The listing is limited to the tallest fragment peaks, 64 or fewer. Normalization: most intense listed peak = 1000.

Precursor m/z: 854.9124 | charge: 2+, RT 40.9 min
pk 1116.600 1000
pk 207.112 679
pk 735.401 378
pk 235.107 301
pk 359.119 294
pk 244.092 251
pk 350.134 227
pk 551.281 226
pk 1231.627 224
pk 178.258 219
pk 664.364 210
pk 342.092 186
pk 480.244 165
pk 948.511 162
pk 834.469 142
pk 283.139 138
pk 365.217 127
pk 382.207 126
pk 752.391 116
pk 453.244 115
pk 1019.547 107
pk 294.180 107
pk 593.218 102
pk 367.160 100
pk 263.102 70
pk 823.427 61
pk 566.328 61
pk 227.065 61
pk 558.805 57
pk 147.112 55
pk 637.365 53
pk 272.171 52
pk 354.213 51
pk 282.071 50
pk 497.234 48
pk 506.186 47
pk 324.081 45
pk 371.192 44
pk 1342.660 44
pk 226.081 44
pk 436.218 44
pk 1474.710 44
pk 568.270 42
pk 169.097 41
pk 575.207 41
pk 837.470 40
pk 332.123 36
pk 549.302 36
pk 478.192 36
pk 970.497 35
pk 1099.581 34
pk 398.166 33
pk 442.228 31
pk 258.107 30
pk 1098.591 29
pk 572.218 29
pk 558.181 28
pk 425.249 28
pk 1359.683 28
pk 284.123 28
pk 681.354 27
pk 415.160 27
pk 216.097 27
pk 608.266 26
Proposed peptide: SFDQDPANVALADAFK
Confidence: 99%
Modifications: none | Chemical formula: C76H113N19O26 | Monoisotopic mass: 1707.8104 Da | Share of listed intensity explained: 80% | Bonds covered: 14 of 15 | Neutral mass: 1707.810 Da | Order taken from the database: S1-F2
Explained peaks: y(1) 147.112, int PA 169.097, a(2) 207.112, int DQ-CO 216.097, b(2) 235.107, int DQ 244.092, int ADA 258.107, int FD 263.102, int PAN 283.139, int DPA 284.123, y(2) 294.180, b(3)-H2O 332.123, b(3) 350.134, int DQD 359.119, y(3) 365.217, int ALAD 371.192, int PANV 382.207, int DPAN 398.166, int PANVA 453.244, b(4) 478.192, y(4) 480.244, int FDQD 506.186, y(5) 551.281, y(11)++ 558.805, int PANVAL 566.328, b(5)-H2O 575.207, b(5) 593.218, y(6) 664.364, y(7) 735.401, y(8) 834.469, y(9) 948.511, y(10) 1019.547, y(11)-H2O 1098.591, y(11)-NH3 1099.581, y(11) 1116.600, y(12) 1231.627, y(13)-NH3 1342.660, y(13) 1359.683, y(14) 1474.710

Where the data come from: Proteins were cut into peptides with trypsin. The fragmentation method was HCD, and the measurements were made on Orbitrap Fusion Lumos.